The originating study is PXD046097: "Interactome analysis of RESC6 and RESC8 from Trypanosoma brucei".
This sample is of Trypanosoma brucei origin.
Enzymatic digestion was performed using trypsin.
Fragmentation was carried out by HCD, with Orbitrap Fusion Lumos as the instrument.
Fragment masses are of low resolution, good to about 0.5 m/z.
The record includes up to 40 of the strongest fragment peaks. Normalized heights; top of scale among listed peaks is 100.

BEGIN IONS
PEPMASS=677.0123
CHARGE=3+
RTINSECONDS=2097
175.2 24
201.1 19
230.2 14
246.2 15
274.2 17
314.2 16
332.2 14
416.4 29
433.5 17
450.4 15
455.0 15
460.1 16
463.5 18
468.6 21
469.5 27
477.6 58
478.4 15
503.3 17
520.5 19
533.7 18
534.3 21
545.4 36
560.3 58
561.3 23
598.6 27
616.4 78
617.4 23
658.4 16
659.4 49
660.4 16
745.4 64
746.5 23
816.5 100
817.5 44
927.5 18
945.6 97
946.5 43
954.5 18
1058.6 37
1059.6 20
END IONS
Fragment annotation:
ion	m/z
y1 +R	175.2
y3 +LQ	416.4
y4 +E	545.4
y5 +A	616.4
y6 +E	745.4
y7 +A	816.5
y8 +E	945.6
y9 +L	1058.6
b8-NH3	954.5
b10-H2O(2+)	598.6
y5 M+1	617.4
y6 M+1	746.5
y7 M+1	817.5
y8 M+1	946.5
y9 M+1	1059.6
Suggested sequence: QKKEEQEALEAEAELQR
Certainty: 99%
Mods: none
Elemental formula: C84H141N25O33
Monoisotopic mass: 2028.0124 Da
Mass error: +1.3 ppm
Share of listed intensity explained: 55%
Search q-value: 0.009
Source protein: Uncharacterized protein (Tb10.26.0630, Q389K6)
Protein's organism: Trypanosoma brucei
Precursor neutral mass: 2028.015 Da